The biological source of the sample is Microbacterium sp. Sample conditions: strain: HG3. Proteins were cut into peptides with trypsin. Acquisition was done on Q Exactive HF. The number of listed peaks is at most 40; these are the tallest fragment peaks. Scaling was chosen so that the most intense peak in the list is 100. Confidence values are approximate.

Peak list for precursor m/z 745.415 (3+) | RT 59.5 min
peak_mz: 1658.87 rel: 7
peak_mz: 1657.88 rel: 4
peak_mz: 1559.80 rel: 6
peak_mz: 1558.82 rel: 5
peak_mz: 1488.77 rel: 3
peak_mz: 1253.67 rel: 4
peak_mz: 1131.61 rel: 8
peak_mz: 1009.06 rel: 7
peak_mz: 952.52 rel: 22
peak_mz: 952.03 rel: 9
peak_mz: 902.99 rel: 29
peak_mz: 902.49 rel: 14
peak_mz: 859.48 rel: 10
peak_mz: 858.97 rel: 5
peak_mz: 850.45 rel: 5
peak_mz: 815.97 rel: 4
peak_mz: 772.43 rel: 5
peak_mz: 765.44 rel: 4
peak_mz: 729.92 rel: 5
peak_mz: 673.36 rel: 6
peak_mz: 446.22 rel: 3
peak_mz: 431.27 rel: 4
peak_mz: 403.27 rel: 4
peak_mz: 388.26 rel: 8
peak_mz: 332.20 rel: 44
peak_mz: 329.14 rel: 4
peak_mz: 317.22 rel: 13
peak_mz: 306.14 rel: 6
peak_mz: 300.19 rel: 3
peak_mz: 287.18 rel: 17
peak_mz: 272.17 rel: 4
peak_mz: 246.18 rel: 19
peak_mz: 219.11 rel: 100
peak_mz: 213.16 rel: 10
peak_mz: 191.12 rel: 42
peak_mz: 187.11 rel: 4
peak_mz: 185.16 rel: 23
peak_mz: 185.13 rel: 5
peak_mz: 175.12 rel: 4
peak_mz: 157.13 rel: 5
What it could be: {"FAIVSSTAVARPLAGGANYAAVK": 0.90}
Mods: none; Theoretical neutral mass: 2233.2219 Da; Intensity explained: 74%; Order not fixed by the main ion series: F1-A2, S6-R11, P12-A14, G15-Y19, V22-K23
Peak assignments:
ion	m/z
int AI-28	157.13
int AI	185.13
int IV-28	185.16
int VS	187.11
a2	191.12
int IV	213.16
b2	219.11
y2	246.18
y3-17	300.19
int YAA	306.14
y3	317.22
b3	332.20
y4	388.26
a4	403.27
b4	431.27
y9	850.45
y18^2+	858.97
y19^2+	902.49
y19^2+ isotope	902.99
y20^2+	952.03
y12	1131.61